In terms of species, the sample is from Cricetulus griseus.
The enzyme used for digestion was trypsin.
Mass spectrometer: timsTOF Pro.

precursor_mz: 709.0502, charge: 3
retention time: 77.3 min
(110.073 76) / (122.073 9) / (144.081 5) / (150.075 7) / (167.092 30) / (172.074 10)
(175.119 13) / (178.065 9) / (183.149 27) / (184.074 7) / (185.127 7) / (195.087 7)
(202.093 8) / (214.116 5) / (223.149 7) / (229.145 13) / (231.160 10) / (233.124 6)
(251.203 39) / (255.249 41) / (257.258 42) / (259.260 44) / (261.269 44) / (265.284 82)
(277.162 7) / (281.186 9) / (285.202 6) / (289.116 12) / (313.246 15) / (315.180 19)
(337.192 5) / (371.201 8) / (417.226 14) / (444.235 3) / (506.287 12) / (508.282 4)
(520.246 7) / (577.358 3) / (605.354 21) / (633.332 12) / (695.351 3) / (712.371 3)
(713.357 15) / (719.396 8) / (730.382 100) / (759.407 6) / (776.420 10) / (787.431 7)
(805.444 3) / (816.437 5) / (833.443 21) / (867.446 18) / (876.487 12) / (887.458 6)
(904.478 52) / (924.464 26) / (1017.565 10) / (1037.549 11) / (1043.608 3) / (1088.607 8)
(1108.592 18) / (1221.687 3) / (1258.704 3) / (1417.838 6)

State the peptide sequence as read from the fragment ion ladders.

The precursor m/z of 709.0502 at charge 3+ translates to a neutral mass of 2124.129 Da.

Start at 19.018 (water plus a proton) and follow the y series from the C-terminus:
y1 175.119: +156.101 = R
y(n) 520.246: +345.127 = a gap (residues unknown)
y(n) 633.332: +113.086 = L/I
y(n) 730.382: +97.050 = P
y(n) 867.446: +137.064 = H
y(n) 924.464: +57.018 = G
y(n) 1037.549: +113.085 = L/I
y(n) 1108.592: +71.043 = A
Going from the last y ion to the whole peptide (MH+): 1016.54 = a gap (residues unknown)

b series, read from the N-terminus, beginning at a proton (1.007):
b2 506.287: +505.280 = a gap that could be N + S, after taking off the terminal +304.21
b3 605.354: +99.067 = V
b4 719.396: +114.042 = N
b5 776.420: +57.024 = G
b6 833.443: +57.023 = G
b7 904.478: +71.035 = A
b8 1017.565: +113.087 = L/I
b9 1088.607: +71.042 = A
b11 1258.704: +170.097 = a gap that could be A + V, or G + L/I

That gives (505.280 Da)VNGGALALGHPL(345.127 Da)R; these steps do not settle the rest. L stands for leucine or isoleucine, which have the same mass.

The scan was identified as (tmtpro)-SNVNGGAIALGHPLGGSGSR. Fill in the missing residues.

505.280: (tmtpro)-SN, 505.282 by calculation
345.127: GGSGS, 345.128 by calculation
The peptide's calculated mass is 2124.136 Da.

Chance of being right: 0.99
Peak identities: 175.119 y1 | 520.246 y6 | 633.332 y7 | 730.382 y8 | 867.446 y9 | 924.464 y10 | 1037.549 y11 | 1108.592 y12 | 506.287 b2 | 605.354 b3 | 719.396 b4 | 776.420 b5 | 833.443 b6 | 904.478 b7 | 1017.565 b8 | 1088.607 b9 | 1258.704 b11 | 712.371 y8-H2O | 713.357 y8-NH3 | 887.458 b7-NH3 | 577.358 a3 | 805.444 a6 | 876.487 a7 | 167.092 internal-GH-CO | 185.127 internal-AI | 195.087 internal-GH | 289.116 internal-GSGS | 110.073 H immonium